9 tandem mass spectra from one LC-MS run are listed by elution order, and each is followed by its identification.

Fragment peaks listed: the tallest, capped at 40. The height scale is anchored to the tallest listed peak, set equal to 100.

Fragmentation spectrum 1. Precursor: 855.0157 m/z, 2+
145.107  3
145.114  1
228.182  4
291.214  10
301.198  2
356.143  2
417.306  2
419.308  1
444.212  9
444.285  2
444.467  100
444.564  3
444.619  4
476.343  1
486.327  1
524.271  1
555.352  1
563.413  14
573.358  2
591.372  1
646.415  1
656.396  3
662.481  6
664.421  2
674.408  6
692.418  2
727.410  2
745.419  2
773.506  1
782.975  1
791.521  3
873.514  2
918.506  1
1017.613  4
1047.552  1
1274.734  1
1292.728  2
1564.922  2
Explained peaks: 563.413 y2, 291.214 y1, 662.481 y3, 674.408 b4-H2O, 1017.613 y6, 791.521 y4, 573.358 b3-H2O, 664.421 a4, 417.306 b1, 692.418 b4, 727.410 int PEEVK[iTRAQ4plex], 1292.728 y9, 356.143 int PEE, 476.343 a2, 918.506 b6, 1047.552 b7, 591.372 b3, 1274.734 y9-H2O, 773.506 y4-H2O, 486.327 b2-H2O
Proposed peptides:
1) [iTRAQ4plex]-K[iTRAQ4plex]SSTPEEVK[iTRAQ4plex]K[iTRAQ4plex] (99%)
Formula: C64[13C]12H133N17[15N]4O22 | Protein match: Cofilin-1 (CFL1, P23528) | Position in protein: 22-31 | Measured neutral mass: 1708.017 Da

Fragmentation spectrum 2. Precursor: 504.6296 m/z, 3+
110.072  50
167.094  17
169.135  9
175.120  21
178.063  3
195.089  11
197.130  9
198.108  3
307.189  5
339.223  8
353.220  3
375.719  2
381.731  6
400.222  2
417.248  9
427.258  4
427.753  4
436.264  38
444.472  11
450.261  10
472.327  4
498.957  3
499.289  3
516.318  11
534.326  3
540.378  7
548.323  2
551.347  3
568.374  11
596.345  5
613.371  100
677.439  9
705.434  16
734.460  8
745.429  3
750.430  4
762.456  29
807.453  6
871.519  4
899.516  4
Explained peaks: 613.371 y5, 110.072 imm(H), 762.456 b6, 175.120 y1, 167.094 int HG-CO, 705.434 b5, 516.318 y4, 195.089 int HG, 568.374 b4, 450.261 b7 2+, 677.439 a5, 417.248 y3, 197.130 int VP, 169.135 int VP-CO, 734.460 a6, 540.378 a4, 807.453 y7, 381.731 b6 2+, 596.345 y5-NH3, 307.189 y5 2+, 899.516 b7, 750.430 y6, 871.519 a7, 745.429 b6-NH3, 353.220 b5 2+, 551.347 b4-NH3, 499.289 y4-NH3, 498.957 parent-NH3 3+, 548.323 b9 2+, 400.222 y3-NH3, 375.719 y6 2+
Proposed peptides:
1) [iTRAQ4plex]-RVPAHGHPVIER (99%)
Formula: C64[13C]3H110N23[15N]O16 | Protein match: Something about silencing protein 10 (UTP3, Q9NQZ2) | Position in protein: 289-300 | Measured neutral mass: 1510.867 Da

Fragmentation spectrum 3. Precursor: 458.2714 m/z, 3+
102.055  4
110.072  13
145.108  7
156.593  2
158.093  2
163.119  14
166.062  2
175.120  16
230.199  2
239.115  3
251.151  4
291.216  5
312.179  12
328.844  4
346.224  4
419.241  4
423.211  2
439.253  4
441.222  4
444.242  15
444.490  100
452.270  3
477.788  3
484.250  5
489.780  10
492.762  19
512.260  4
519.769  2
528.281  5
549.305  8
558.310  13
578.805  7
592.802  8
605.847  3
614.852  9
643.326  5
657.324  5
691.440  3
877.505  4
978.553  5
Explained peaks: 175.120 y1, 558.310 y8 2+, 110.072 imm(H), 489.780 y7 2+, 549.305 y8-H2O 2+, 978.553 y7, 877.505 y6, 102.055 imm(E), 346.224 y4 2+, 419.241 y3, 439.253 y6 2+, 477.788 b6 2+, 452.270 parent-H2O 3+, 691.440 y4, 158.093 y1-NH3, 230.199 a1
Proposed peptides:
1) [iTRAQ4plex]-IHTGEK[iTRAQ4plex]PFR (85%)
2) [iTRAQ4plex]-LHTGEK[iTRAQ4plex]PFR (15%)
I/L variants: identical fragment masses.
Formula: C57[13C]6H101N17[15N]2O15 | Measured neutral mass: 1371.792 Da

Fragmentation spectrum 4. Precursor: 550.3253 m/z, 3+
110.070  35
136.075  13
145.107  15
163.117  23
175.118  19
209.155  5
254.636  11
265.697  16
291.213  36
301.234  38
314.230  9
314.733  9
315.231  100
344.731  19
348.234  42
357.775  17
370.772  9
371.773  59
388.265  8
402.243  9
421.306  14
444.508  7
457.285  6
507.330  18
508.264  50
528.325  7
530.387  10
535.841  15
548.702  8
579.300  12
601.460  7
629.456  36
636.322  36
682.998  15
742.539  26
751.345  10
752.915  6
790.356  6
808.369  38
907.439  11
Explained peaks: 315.231 b3 2+, 371.773 b4 2+, 508.264 y3, 348.234 y2, 808.369 y7, 291.213 y1, 629.456 b3, 636.322 y5, 742.539 b4, 507.330 b7 2+, 265.697 b2 2+, 535.841 b8 2+, 145.107 whole tag, 421.306 b5 2+, 579.300 y4, 254.636 y3 2+, 907.439 y8, 751.345 y6, 530.387 b2, 601.460 a3, 790.356 y7-H2O, 209.155 b1 2+
Proposed peptides:
1) [iTRAQ4plex]-K[iTRAQ4plex]LVIVGDGAC[Carbamidomethyl]GK[iTRAQ4plex] (90%)
Formula: C64[13C]9H129N18[15N]3O19S | Measured neutral mass: 1647.954 Da

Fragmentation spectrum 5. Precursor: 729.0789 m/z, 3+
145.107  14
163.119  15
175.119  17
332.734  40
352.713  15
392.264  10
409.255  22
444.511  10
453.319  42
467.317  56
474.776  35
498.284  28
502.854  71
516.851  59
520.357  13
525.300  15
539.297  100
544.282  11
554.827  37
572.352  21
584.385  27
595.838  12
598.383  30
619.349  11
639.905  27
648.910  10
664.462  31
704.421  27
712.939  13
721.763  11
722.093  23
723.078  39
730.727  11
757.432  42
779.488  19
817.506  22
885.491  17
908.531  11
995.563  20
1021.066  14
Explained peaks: 539.297 b7 2+, 332.734 y3 2+, 723.078 parent-H2O 3+, 554.827 y7 2+, 474.776 b6 2+, 664.462 y3, 498.284 y6 2+, 704.421 b4, 409.255 b5 2+, 817.506 b5, 995.563 y6, 779.488 y4, 352.713 b4 2+, 595.838 b8 2+, 619.349 y8 2+, 908.531 y5, 392.264 y2
Proposed peptides:
1) [iTRAQ4plex]-SK[iTRAQ4plex]AELMEISEDK[iTRAQ4plex]TK[iTRAQ4plex] (99%)
Formula: C83[13C]12H165N21[15N]4O30S | Protein match: Lupus La protein (SSB, P05455) | Position in protein: 75-88 | Measured neutral mass: 2184.215 Da

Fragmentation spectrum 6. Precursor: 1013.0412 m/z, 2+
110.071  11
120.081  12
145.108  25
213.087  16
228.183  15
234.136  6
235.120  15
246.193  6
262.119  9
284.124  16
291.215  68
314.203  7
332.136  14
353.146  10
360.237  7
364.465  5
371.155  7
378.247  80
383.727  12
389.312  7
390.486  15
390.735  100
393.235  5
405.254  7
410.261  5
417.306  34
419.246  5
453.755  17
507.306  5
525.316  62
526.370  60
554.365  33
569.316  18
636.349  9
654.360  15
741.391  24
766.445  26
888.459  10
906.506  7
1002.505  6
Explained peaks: 378.247 y2, 291.215 y1, 525.316 y3, 526.370 a2, 417.306 b1, 554.365 b2, 766.445 b4, 145.108 whole tag, 741.391 y5, 569.316 b8 2+, 213.087 int PD, 284.124 int PDA, 654.360 y4, 235.120 int HP, 120.081 imm(F), 110.071 imm(H), 888.459 y6, 262.119 int NF, 636.349 y4-H2O, 389.312 a1, 371.155 int PDAS, 360.237 y2-H2O, 906.506 b6-H2O, 1002.505 y7, 507.306 y3-H2O
Proposed peptides:
1) [iTRAQ4plex]-K[iTRAQ4plex]HPDASVNFSEFSK[iTRAQ4plex] (99%)
Formula: C83[13C]9H141N22[15N]3O26 | Protein match: High mobility group protein B1 (HMGB1, P09429) | Position in protein: 30-43 | Measured neutral mass: 2024.068 Da

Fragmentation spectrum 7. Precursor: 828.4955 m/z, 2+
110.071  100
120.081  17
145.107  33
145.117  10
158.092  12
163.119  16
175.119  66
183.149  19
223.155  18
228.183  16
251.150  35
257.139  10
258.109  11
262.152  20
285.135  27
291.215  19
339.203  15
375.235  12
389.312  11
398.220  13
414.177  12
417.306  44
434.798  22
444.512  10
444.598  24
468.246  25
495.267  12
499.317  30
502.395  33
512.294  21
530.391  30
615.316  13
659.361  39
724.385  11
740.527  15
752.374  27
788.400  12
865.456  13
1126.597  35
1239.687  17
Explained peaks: 110.071 imm(H), 175.119 y1, 417.306 b1, 659.361 y5, 251.150 int HL, 1126.597 y9, 502.395 a2, 530.391 b2, 499.317 b6 2+, 752.374 int PIQEFH, 285.135 int FH, 468.246 int PIQE, 434.798 b5 2+, 512.294 y4, 262.152 y2, 223.155 int HL-CO, 1239.687 y10, 120.081 imm(F), 740.527 b4, 339.203 int PIQ, 615.316 int PIQEF, 398.220 int FHL, 495.267 y4-NH3, 414.177 int EFH, 375.235 y3, 158.092 y1-NH3, 788.400 y6, 258.109 int QE, 389.312 a1, 257.139 int FH-CO
Proposed peptides:
1) [iTRAQ4plex]-K[iTRAQ4plex]LPIQEFHLSR (99%)
Formula: C71[13C]6H126N20[15N]2O18 | Protein match: Flap endonuclease 1 (FEN1, P39748) | Position in protein: 201-211 | Measured neutral mass: 1654.976 Da

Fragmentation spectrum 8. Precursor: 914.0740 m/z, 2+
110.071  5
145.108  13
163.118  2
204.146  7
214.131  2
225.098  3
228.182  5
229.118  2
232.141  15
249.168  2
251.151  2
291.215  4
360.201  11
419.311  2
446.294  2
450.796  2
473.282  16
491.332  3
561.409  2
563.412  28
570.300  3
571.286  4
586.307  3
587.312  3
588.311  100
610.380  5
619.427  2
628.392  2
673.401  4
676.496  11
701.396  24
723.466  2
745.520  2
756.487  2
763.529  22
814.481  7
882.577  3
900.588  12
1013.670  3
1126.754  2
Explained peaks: 588.311 b4, 563.412 y2, 701.396 b5, 763.529 y4, 473.282 b3, 232.141 b1, 145.108 whole tag, 900.588 y5, 676.496 y3, 360.201 b2, 814.481 b6, 204.146 a1, 110.071 imm(H), 610.380 int HSLK[iTRAQ4plex], 673.401 a5, 291.215 y1, 571.286 b4-NH3, 1013.670 y6, 570.300 b4-H2O, 882.577 y5-H2O, 225.098 int HS, 745.520 y4-H2O, 251.151 int IH, 229.118 int LD, 1126.754 y7
Proposed peptides:
1) [iTRAQ4plex]-SQLDIIIHSLK[iTRAQ4plex]K[iTRAQ4plex] (99%)
Formula: C75[13C]9H147N20[15N]3O21 | Protein match: X-ray repair cross-complementing protein 5 (XRCC5, P13010) | Position in protein: 145-156 | Measured neutral mass: 1826.133 Da

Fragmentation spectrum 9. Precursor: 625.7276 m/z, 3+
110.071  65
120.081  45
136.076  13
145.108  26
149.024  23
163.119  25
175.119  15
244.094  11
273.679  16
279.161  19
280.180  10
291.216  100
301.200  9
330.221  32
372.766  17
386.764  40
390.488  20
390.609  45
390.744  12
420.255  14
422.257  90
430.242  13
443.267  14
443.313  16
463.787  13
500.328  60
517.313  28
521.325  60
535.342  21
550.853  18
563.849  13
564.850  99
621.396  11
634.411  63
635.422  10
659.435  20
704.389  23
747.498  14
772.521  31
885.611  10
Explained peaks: 291.216 y1, 564.850 b7 2+, 422.257 y2, 634.411 y4, 500.328 b6 2+, 521.325 y3, 386.764 b4 2+, 330.221 b3 2+, 772.521 b4, 659.435 b3, 273.679 b2 2+, 747.498 y5, 621.396 b8 2+, 244.094 int NE, 885.611 b5
Proposed peptides:
1) [iTRAQ4plex]-K[iTRAQ4plex]ELIINEILVMK[iTRAQ4plex] (99%)
Formula: C78[13C]9H155N18[15N]3O21S | Protein match: Serine/threonine-protein kinase PAK 2 (PAK2, Q13177) | Position in protein: 288-299 | Measured neutral mass: 1874.161 Da

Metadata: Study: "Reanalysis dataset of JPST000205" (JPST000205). The material is from Homo sapiens. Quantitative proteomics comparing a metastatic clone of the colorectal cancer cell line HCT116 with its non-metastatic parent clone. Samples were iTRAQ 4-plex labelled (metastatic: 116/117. The peptides come from proteins digested with trypsin. The experiment used LTQ Orbitrap Velos as its mass spectrometer.